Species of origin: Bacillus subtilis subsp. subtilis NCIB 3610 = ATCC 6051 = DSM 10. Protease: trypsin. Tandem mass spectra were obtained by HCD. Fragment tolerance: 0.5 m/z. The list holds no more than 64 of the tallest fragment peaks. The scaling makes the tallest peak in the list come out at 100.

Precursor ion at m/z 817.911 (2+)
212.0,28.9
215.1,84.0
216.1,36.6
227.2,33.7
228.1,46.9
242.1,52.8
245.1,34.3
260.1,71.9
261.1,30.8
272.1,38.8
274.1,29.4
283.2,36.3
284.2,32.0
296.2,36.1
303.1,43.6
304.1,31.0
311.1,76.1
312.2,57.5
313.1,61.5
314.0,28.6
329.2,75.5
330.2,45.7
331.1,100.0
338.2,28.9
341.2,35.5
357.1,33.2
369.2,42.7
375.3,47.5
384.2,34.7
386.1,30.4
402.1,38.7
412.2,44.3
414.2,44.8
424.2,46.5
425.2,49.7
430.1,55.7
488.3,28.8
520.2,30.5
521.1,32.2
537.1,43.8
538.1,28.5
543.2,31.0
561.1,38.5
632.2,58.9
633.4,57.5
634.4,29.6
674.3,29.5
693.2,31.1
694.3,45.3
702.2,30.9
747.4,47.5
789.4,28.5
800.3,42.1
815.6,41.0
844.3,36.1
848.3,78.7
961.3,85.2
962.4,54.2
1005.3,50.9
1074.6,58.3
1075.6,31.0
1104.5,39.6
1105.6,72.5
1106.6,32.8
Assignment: GSDAVMILTDWADIK, 99%
Elemental formula: C72H115N17O24S; Calculated monoisotopic mass: 1633.8022 Da; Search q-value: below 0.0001; Taxon: Bacillus subtilis; Measured neutral mass: 1633.807 Da; Stretches of unproven order: S2-A4, W11-A12, D13-K15
Peak annotations:
* 331.1 = b4
* 961.3 = y8
* 848.3 = y7
* 260.1 = y2 or b3
* 313.1 = b4-H2O
* 632.2 = y5
* 1074.6 = y9
* 430.1 = b5
* 962.4 = y8 isotope
* 242.1 = y2-H2O or b3-H2O
* 747.4 = y6
* 375.3 = y3
* 561.1 = b6
* 1075.6 = y9 isotope
* 674.3 = b7
* 789.4 = y14 2+